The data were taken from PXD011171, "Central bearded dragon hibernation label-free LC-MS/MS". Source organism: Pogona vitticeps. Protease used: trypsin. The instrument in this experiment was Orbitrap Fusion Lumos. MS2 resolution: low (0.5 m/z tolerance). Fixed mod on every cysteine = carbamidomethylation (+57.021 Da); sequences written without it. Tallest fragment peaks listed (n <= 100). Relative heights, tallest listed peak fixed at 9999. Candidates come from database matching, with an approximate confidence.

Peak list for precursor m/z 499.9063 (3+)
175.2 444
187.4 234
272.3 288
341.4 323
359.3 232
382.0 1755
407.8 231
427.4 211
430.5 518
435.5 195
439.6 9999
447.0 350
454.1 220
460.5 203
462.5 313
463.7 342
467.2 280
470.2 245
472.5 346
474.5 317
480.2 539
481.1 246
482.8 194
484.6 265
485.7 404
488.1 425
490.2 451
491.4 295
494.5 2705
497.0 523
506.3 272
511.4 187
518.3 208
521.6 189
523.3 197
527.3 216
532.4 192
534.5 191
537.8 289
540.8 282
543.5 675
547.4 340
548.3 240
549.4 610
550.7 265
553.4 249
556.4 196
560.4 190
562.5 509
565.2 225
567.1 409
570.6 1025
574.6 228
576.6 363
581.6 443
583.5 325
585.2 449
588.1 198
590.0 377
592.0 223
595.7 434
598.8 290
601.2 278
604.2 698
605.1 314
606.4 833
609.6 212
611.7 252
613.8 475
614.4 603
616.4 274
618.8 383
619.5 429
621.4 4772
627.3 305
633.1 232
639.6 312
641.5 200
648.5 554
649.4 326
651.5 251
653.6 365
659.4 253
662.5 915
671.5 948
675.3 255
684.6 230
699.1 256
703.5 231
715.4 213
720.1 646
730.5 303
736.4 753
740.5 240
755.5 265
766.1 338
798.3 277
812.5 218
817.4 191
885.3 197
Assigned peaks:
y1 175.2
y5 549.4
y6 606.4
y7^2 382.0
y8^2 439.6
y10^2 570.6
y12^2 671.5
b2 272.3
b3 359.3
b4 506.3
b5 621.4
b6 736.4
b12^2 or y12-18^2 662.5
Best candidate: RDSFDDRGSSLSR, probability 99%
Modified residues: none; Chemical formula: C59H96N22O24; Error: +0.2 ppm; Intensity explained: 44%; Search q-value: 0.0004; Source protein: Matrin-3 isoform X1 (MATR3, A0A6J0T8A5); Location: 187-199; Species: Pogona vitticeps; Order taken from the database: S9-S12